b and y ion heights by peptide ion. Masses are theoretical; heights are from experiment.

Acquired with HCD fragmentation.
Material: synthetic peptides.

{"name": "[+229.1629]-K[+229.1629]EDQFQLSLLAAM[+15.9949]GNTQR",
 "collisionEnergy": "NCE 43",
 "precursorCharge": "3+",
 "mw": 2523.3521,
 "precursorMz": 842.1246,
 "peakList": [[175.119, 15, "y1"], [294.218, 2, "b1(2+)"], [303.178, 6, "y2"], [358.739, 6, "b2(2+)"], [397.185, 1, "y7(2+)"], [404.225, 3, "y3"], [416.252, 100, "b3(2+)"], [480.282, 31, "b4(2+)"], [518.268, 2, "y4"], [553.816, 25, "b5(2+)"], [575.290, 12, "y5"], [587.428, 4, "b1"], [617.845, 56, "b6(2+)"], [674.387, 21, "b7(2+)"], [716.471, 2, "b2"], [717.903, 13, "b8(2+)"], [774.445, 3, "b9(2+)"], [793.362, 2, "y7"], [831.498, 12, "b3"], [864.399, 1, "y8"], [959.556, 6, "b4"], [977.483, 1, "y9"], [1106.625, 4, "b5"], [1234.683, 3, "b6"]]}

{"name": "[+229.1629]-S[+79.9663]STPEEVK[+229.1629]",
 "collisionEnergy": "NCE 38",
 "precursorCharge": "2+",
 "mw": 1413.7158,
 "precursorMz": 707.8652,
 "peakList": [[376.276, 71, "y1"], [397.169, 26, "b1"], [415.745, 6, "y5(2+)"], [475.344, 49, "y2"], [484.201, 4, "b2"], [585.248, 6, "b3"], [604.387, 29, "y3"], [733.429, 9, "y4"], [811.344, 3, "b5"], [830.482, 100, "y5"], [931.530, 14, "y6"], [940.386, 3, "b6"], [1018.562, 15, "y7"], [1039.455, 4, "b7"]]}

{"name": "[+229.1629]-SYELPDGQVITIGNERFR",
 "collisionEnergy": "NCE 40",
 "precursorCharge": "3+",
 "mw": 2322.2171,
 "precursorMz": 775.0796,
 "peakList": [[175.119, 26, "y1"], [239.648, 10, "y3(2+)"], [304.169, 3, "y4(2+)"], [317.202, 24, "b1"], [322.187, 14, "y2"], [361.191, 1, "y5(2+)"], [389.701, 2, "y6(2+)"], [446.243, 3, "y7(2+)"], [478.288, 6, "y3"], [480.266, 20, "b2"], [496.767, 4, "y8(2+)"], [553.309, 4, "y9(2+)"], [602.844, 1, "y10(2+)"], [607.331, 1, "y4"], [609.308, 100, "b3"], [695.383, 16, "y12(2+)"], [721.374, 2, "y5"], [722.392, 72, "b4"], [778.395, 5, "y6"], [801.423, 3, "y14(2+)"], [891.480, 3, "y7"], [934.472, 11, "b6"], [991.493, 7, "b7"], [992.527, 9, "y8"], [1105.611, 3, "y9"], [1119.552, 7, "b8"], [1218.620, 1, "b9"]]}

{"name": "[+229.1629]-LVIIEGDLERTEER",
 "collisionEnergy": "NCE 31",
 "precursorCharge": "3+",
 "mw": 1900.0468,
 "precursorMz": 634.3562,
 "peakList": [[175.119, 31, "y1"], [304.162, 69, "y2"], [343.254, 18, "b1"], [345.680, 20, "y5(2+)"], [410.201, 1, "y6(2+)"], [442.323, 19, "b2"], [466.743, 100, "y7(2+)"], [534.252, 7, "y4"], [552.768, 46, "y9(2+)"], [555.407, 31, "b3"], [668.491, 22, "b4"], [673.831, 5, "y11(2+)"], [684.408, 6, "b10(2+)"], [730.373, 12, "y12(2+)"], [734.932, 2, "b11(2+)"], [779.907, 23, "y13(2+)"], [797.533, 21, "b5"], [799.454, 80, "b12(2+)"], [863.975, 30, "b13(2+)"], [969.582, 39, "b7"], [1211.708, 2, "b9"]]}

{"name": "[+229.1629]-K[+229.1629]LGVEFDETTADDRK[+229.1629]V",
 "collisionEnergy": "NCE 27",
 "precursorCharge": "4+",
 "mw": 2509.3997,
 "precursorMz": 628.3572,
 "peakList": [[118.086, 2, "y1"], [316.226, 21, "y3(2+)"], [350.760, 5, "b2(2+)"], [373.740, 100, "y4(2+)"], [379.270, 2, "b3(2+)"], [428.805, 7, "b4(2+)"], [431.253, 2, "y5(2+)"], [475.344, 3, "y2"], [493.326, 8, "b5(2+)"], [517.296, 1, "y7(2+)"], [566.860, 1, "b6(2+)"], [567.819, 5, "y8(2+)"], [624.374, 37, "b7(2+)"], [632.341, 10, "y9(2+)"], [688.895, 9, "b8(2+)"], [689.854, 2, "y10(2+)"], [739.419, 3, "b9(2+)"], [763.388, 4, "y11(2+)"], [789.943, 2, "b10(2+)"], [827.910, 4, "y12(2+)"], [882.975, 39, "b12(2+)"], [940.488, 6, "b13(2+)"]]}

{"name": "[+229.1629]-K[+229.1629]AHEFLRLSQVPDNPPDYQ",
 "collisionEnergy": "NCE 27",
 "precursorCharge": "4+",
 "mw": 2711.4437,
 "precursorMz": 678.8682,
 "peakList": [[147.076, 24, "y1"], [310.140, 24, "y2"], [522.219, 3, "y4"], [590.026, 18, "b11(3+)"], [619.272, 21, "y5"], [622.377, 3, "b12(3+)"], [660.719, 24, "b13(3+)"], [698.734, 100, "b14(3+)"], [731.084, 3, "b15(3+)"], [801.778, 30, "b17(3+)"], [856.132, 3, "b18(3+)"], [884.535, 12, "b11(2+)"], [1047.597, 9, "b14(2+)"]]}

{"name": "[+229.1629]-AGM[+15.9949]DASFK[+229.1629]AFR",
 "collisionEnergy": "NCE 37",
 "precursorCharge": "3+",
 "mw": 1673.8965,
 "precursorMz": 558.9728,
 "peakList": [[120.081, 12, "immonium F"], [175.119, 24, "y1"], [301.207, 7, "b1"], [322.187, 1, "y2"], [358.229, 5, "b2"], [375.745, 3, "y4(2+)"], [393.224, 4, "y3"], [449.279, 10, "y5(2+)"], [492.795, 5, "y6(2+)"], [505.264, 2, "b3"], [528.314, 100, "y7(2+)"], [585.827, 14, "y8(2+)"], [620.291, 11, "b4"], [641.847, 5, "b8(2+)"], [677.365, 5, "b9(2+)"], [750.900, 3, "b10(2+)"], [984.583, 3, "y6"], [1170.647, 2, "y8"], [1282.687, 2, "b8"]]}

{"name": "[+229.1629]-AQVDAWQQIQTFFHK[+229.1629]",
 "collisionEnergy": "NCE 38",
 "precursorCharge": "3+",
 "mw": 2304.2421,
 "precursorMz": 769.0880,
 "peakList": [[257.171, 24, "y2(2+)"], [301.207, 12, "b1"], [330.705, 8, "y3(2+)"], [376.276, 59, "y1"], [404.239, 4, "y4(2+)"], [429.266, 15, "b2"], [454.763, 5, "y5(2+)"], [513.335, 61, "y2"], [518.792, 3, "y6(2+)"], [528.334, 11, "b3"], [575.335, 4, "y7(2+)"], [643.361, 53, "b4"], [660.403, 37, "y3"], [714.398, 100, "b5"], [807.471, 21, "y4"], [900.478, 42, "b6"], [908.519, 25, "y5"], [1028.536, 27, "b7"], [1036.578, 13, "y6"], [1149.662, 8, "y7"], [1156.595, 16, "b8"], [1269.679, 5, "b9"], [1277.720, 2, "y8"]]}

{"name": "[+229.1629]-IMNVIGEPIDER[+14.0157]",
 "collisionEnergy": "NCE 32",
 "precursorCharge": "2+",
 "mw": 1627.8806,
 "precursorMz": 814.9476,
 "peakList": [[189.135, 24, "y1"], [318.177, 100, "y2"], [343.254, 24, "b1"], [433.204, 2, "y3"], [474.295, 10, "b2"], [588.338, 13, "b3"], [643.341, 15, "y5"], [687.406, 17, "b4"], [800.490, 12, "b5"], [829.405, 9, "y7"], [857.512, 4, "b6"], [942.489, 6, "y8"], [986.554, 13, "b7"], [1041.557, 2, "y9"], [1155.600, 2, "y10"], [1286.641, 4, "y11"], [1311.718, 5, "b10"]]}

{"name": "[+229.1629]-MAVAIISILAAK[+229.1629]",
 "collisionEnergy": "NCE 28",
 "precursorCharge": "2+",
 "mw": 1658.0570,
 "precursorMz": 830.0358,
 "peakList": [[361.211, 40, "b1"], [376.276, 54, "y1"], [432.248, 48, "b2"], [447.313, 50, "y2"], [518.350, 68, "y3"], [531.316, 75, "b3"], [602.353, 72, "b4"], [631.434, 65, "y4"], [715.437, 100, "b5"], [744.518, 27, "y5"], [828.521, 74, "b6"], [831.550, 88, "y6"], [915.553, 34, "b7"], [944.634, 85, "y7"], [1028.638, 17, "b8"], [1057.718, 43, "y8"], [1128.755, 71, "y9"], [1141.722, 43, "b9"], [1212.759, 28, "b10"], [1227.824, 28, "y10"], [1283.796, 15, "b11"], [1298.861, 31, "y11"]]}